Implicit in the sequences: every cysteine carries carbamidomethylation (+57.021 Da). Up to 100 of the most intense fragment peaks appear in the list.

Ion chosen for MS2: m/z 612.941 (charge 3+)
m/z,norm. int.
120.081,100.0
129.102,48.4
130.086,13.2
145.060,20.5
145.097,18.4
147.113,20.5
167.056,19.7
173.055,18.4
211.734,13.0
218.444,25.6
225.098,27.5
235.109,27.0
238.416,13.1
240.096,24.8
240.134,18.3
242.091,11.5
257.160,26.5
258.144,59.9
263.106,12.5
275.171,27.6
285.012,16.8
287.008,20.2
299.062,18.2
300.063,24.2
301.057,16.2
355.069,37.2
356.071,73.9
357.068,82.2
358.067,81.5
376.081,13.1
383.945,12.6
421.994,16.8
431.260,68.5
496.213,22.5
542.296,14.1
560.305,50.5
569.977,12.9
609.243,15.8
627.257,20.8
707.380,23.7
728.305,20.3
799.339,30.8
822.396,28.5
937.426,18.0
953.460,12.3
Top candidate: N[+0.9840]GVSHMTATDDFEGVQK
Reliability: 0.98
Modified residues: deamidation on N1 | Molecular formula: C76H117N21O30S | Monoisotopic mass: 1835.7996 Da | Bond coverage: 12 of 16 | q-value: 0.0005 | Protein: Acetyl-CoA carboxylase (CUT6, A0A9P8NP38) | Protein's organism: Aspergillus fumigatus | Precursor neutral mass: 1835.801 Da
Labelled peaks: immonium F = 120.081 | y_1-H2O = 129.102 | y_1-NH3 = 130.086 | a_2 = 145.060 | y_1 = 147.113 | b_2 = 173.055 | int. SH = 225.098 | b_5-NH3(2+) = 240.096 | y_2-H2O = 257.160 | y_2-NH3 = 258.144 | y_2 = 275.171 | y_4 = 431.260 | b_5 = 496.213 | y_5-H2O = 542.296 | y_5 = 560.305 | b_6-H2O = 609.243 | b_6 = 627.257 | y_6 = 707.380 | b_7 = 728.305 | b_8 = 799.339 | y_7 = 822.396 | y_8 = 937.426

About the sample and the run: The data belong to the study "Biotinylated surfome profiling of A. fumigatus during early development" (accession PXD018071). This one is from Aspergillus fumigatus CEA10. Experimental condition: strain: CEA10; extract: SDS buffer extract. Proteolysis: trypsin. Mass spectrometer used: Q Exactive HF.